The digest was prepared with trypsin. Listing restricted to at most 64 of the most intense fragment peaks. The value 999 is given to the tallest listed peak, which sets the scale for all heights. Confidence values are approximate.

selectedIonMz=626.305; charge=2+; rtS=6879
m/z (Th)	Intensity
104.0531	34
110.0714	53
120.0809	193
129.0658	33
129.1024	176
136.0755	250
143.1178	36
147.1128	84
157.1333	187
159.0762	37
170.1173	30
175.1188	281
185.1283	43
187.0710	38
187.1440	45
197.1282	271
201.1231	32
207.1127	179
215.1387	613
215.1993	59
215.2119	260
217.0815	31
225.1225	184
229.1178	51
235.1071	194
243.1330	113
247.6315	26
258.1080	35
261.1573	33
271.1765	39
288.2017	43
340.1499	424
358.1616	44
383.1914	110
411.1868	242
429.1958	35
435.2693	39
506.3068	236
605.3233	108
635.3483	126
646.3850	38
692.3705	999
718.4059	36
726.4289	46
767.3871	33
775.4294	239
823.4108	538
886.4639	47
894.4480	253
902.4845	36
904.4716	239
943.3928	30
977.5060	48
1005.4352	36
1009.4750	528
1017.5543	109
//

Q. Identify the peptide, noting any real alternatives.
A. EIDAMGEAFIR
Probability: 0.99
Could also be: none

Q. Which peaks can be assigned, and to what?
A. immonium M = 104.05, immonium F = 120.08, int(DA-CO) = 159.08, y1 = 175.12, int(DA) = 187.07, int(ID-CO) = 201.12, a2 = 215.14, b2-H2O = 225.12, int(ID) = 229.12, b2 = 243.13, int(GEA) = 258.11, int(FI) = 261.16, y2-NH3 = 271.18, y2 = 288.20, b3-H2O = 340.15, b3 = 358.16, b4-H2O = 411.19, b4 = 429.20, y3 = 435.27, y4 = 506.31, y5 = 635.35, y6 = 692.37, y7 = 823.41, y8 = 894.45, y9 = 1009.48

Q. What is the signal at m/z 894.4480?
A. The peak at m/z 894.4480 is assigned to y8, which represents the last 8 residues (AMGEAFIR), charge 1+.

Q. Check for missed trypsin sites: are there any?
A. Missed sites: 0.